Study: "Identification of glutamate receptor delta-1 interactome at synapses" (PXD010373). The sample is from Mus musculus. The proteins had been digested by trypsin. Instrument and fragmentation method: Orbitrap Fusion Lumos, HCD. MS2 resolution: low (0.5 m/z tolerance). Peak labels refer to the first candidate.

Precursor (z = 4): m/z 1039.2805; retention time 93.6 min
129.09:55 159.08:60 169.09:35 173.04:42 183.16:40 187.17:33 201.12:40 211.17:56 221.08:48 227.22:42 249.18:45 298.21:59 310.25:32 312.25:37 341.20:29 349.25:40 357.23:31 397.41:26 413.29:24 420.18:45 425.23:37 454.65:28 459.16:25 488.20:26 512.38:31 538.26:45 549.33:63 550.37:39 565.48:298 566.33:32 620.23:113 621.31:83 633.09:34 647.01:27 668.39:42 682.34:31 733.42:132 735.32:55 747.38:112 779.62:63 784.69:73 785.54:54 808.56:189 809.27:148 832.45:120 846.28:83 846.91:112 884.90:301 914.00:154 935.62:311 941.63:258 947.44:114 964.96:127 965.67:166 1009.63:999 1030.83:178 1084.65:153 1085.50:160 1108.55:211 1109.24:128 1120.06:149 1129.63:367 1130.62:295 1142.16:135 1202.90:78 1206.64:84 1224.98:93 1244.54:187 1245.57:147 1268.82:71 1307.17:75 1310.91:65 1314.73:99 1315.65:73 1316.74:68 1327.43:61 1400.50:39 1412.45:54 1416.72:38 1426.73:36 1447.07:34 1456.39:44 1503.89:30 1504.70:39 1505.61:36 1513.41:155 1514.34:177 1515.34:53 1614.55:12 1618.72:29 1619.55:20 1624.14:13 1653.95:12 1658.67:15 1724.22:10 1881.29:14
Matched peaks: 159.08 imm(W) | 173.04 b2 | 310.25 b3 | 349.25 y3 | 420.18 y4 | 425.23 b4 | 538.26 b5 | 549.33 y5 | 565.48 y11(2+) | 620.23 y6 | 733.42 y7 | 747.38 b20(3+) | 808.56 b22(3+) | 832.45 y8 | 846.28 b23(3+) | 884.90 b24(3+) | 947.44 b26(3+) | 1009.63 b28(3+) | 1084.65 b30(3+) | 1108.55 b31(3+) | 1120.06 b20(2+) | 1129.63 y11 | 1130.62 y11 isotope | 1206.64 y34(3+) | 1244.54 y12 | 1245.57 y12 isotope | 1268.82 b23(2+) | 1416.72 y14 | 1503.89 y15 | 1513.41 b28(2+) | 1618.72 y16 | 1619.55 y16 isotope
ID: ATHDLHLWALTLTYHVASAHLAIDSTADPEAVLAEASSR
Estimated confidence: 0.99
Not ruled out: -
Explained intensity: 52%
Backbone bonds with an ion: 19 of 38
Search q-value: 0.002